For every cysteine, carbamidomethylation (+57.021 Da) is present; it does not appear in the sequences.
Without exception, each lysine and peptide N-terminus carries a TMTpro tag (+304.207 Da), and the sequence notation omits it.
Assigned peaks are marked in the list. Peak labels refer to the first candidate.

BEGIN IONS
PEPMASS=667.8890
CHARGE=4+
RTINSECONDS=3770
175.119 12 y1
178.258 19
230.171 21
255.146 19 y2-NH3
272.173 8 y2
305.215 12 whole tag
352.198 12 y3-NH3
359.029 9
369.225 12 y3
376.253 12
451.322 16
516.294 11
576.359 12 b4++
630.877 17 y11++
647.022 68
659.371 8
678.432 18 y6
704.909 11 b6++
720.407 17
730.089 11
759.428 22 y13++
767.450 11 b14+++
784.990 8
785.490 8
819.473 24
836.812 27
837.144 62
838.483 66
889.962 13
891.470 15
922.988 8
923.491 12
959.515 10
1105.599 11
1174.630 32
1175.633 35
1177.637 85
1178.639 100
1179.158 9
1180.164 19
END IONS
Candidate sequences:
- WLKDQELSPREPVLPPR (0.90)
PTMs: only the fixed ones | Molecular formula: C110[13C]14H200N28[15N]4O32 | Calculated mass: 2667.5358 Da | Precursor mass error: -3.3 ppm | Cleavages seen: 6 of 16 | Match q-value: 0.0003 | From protein: NADH dehydrogenase [ubiquinone] 1 beta subcomplex subunit 6 (Ndufb6, Q3UIU2) | Taxon: Mus musculus | Neutral mass: 2667.527 Da | Order not shown by the fragments: W1-D4, Q5-E6, L7-E11, P12-L14

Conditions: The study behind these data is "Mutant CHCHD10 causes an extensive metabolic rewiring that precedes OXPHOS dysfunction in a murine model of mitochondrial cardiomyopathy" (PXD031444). Sample organism: Mus musculus. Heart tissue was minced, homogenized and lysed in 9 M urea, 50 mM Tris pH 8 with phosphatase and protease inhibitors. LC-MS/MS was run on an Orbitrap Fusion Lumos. Recorded for this sample: material: heart. The protease here was trypsin. Spectra from Orbitrap Fusion Lumos, fragmentation method HCD.